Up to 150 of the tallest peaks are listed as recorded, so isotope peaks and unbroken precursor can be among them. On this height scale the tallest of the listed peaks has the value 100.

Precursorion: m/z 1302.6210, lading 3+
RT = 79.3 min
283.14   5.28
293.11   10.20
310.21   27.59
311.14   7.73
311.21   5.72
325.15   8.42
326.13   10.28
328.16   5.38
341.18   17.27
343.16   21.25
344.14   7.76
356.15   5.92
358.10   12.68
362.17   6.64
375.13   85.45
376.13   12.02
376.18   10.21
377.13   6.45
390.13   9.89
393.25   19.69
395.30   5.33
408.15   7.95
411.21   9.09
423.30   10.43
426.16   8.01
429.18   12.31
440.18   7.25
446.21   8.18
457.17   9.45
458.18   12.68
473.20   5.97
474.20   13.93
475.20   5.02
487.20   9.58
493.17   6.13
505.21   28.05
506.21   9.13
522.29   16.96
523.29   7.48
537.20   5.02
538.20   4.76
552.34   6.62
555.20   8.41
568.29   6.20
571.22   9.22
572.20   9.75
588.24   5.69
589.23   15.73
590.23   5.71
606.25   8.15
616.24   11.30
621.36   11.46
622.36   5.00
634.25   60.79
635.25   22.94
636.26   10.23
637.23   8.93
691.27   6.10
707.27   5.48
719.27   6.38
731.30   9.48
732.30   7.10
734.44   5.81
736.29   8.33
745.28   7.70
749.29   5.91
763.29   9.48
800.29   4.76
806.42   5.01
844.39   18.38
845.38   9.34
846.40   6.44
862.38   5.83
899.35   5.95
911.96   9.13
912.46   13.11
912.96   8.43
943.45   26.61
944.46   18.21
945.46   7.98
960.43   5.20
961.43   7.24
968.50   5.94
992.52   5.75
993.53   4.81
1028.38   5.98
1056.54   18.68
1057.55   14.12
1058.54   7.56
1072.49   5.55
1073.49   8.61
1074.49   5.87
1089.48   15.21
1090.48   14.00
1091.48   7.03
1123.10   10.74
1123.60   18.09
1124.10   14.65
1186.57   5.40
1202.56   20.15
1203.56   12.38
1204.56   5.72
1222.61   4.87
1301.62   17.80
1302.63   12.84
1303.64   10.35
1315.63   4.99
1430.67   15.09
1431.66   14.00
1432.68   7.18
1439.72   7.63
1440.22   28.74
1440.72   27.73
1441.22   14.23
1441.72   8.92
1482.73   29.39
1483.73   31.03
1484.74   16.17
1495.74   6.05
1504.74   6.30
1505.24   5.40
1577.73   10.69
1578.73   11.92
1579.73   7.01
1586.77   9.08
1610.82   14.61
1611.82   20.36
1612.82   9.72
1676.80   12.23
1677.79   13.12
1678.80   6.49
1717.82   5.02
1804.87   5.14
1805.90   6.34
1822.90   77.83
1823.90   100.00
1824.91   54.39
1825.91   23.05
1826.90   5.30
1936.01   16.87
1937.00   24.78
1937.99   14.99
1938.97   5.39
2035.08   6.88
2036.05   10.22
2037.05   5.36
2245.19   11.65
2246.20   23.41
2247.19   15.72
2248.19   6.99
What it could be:
  MNEVDFYEPFMEEPIVIPDKPYTEEEIVEFVK: near certain
Precursor mass error: +1.5 ppm
Bond coverage: 17 of 31
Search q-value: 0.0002
Fragment annotation: 310.21: internal PIV, 311.21: internal PIV+i, 325.15: internal NEV-18, 326.13: internal EVD-18, 341.18: internal PDK, 343.16: internal NEV, 344.14: internal EVD, 358.10: b3-17, 362.17: internal VDF, 375.13: b3, 393.25: y3, 408.15: internal FME, 423.30: internal PIVI, 426.16: internal DFY, 440.18: internal FYE, 446.21: a4, 457.17: b4-17, 458.18: internal NEVD, 474.20: b4, 475.20: b4+i, 505.21: internal EPFM, 506.21: internal EPFM+i, 522.29: y4, 523.29: y4+i, 537.20: internal FMEE, 555.20: internal DFYE, 571.22: b5-18, 572.20: b5-17, 589.23: b5, 590.23: b5+i, 621.36: y5, 622.36: y5+i, 634.25: internal PFMEE, 635.25: internal PFMEE+i, 636.26: internal PFMEE+2i, 719.27: b6-17, 734.44: y6, 736.29: b6, 899.35: b7, 911.96: y15^2, 912.46: y15^2+i, 912.96: y15^2+2i, 968.50: y16^2, 992.52: y8, 993.53: y8+i, 1123.10: y19^2, 1123.60: y19^2+i, 1124.10: y19^2+2i, 1222.61: y10, 1439.72: y24^2, 1482.73: y12, 1483.73: y12+i, 1484.74: y12+2i, 1495.74: y25-17^2, 1610.82: y13, 1611.82: y13+i, 1612.82: y13+2i, 1804.87: y15-18, 1822.90: y15, 1823.90: y15+i, 1824.91: y15+2i, 1825.91: y15+3i, 1936.01: y16, 1937.00: y16+i, 1937.99: y16+2i, 2245.19: y19, 2246.20: y19+i, 2247.19: y19+2i, 2248.19: y19+3i

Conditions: Organism(s): Sus scrofa domesticus. The sample: material: heart tissue (left ventricle); treatment: control (normobaric ventilation); extract: Triton X-100 insoluble pellet (myofilaments). Digest: trypsin. Run on Q Exactive, fragmented with HCD.